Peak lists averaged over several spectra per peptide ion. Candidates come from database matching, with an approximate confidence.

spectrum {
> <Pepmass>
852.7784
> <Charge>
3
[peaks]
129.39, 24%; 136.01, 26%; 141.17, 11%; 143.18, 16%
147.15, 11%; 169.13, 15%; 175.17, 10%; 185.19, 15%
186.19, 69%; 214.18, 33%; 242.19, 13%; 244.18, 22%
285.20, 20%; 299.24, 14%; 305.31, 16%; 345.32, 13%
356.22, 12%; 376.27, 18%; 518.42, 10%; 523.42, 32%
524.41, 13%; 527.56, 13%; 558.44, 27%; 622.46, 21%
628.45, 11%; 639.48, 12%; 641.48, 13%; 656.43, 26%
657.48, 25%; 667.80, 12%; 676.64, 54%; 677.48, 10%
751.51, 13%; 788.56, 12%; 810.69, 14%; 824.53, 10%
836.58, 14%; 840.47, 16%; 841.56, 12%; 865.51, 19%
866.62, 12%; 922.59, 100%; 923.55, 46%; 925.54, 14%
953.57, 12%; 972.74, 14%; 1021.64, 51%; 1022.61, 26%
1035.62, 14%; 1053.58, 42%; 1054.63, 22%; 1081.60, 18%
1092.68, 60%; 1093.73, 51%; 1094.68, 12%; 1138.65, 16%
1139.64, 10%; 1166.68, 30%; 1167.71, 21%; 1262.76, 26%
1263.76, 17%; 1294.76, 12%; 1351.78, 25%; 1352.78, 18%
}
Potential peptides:
  NVAAYHPATQIQGIAVGNEVFASAK 0.99
Intensity explained: 70% | Bonds covered: 20 of 24 | Residues whose order the peaks leave open: N1-V2, Y5-H6, P7-A8, S23-A24
Ions assigned:
  147.15 y(1) +K
  305.31 y(3) +SA
  376.27 y(4) +A
  523.42 y(5) +F
  622.46 y(6) +V
  751.51 y(7) +E
  865.51 y(8) +N
  922.59 y(9) +G
  1021.64 y(10) +V
  1092.68 y(11) +A
  1262.76 y(13) +GI
  214.18 b(2) +NV
  285.20 b(3) +A
  356.22 b(4) +A
  656.43 b(6) +YH
  824.53 b(8) +PA
  925.54 b(9) +T
  1053.58 b(10) +Q
  527.56 b(10)^2
  1166.68 b(11) +I
  1294.76 b(12) +Q
  1351.78 b(13) +G
  676.64 b(13)^2
  1035.62 b(10)-18
  186.19 a(2)
  628.45 a(6)
  1138.65 a(11)
  524.41 y(5) isotope
  866.62 y(8) isotope
  923.55 y(9) isotope
  1022.61 y(10) isotope
  1054.63 b(10) isotope
  1093.73 y(11) isotope
  1167.71 b(11) isotope
  1263.76 y(13) isotope
  1352.78 b(13) isotope

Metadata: The analysed material came from Zea mays. Fragmentation was carried out by HCD. Fragment m/z values are accurate only to about 0.5.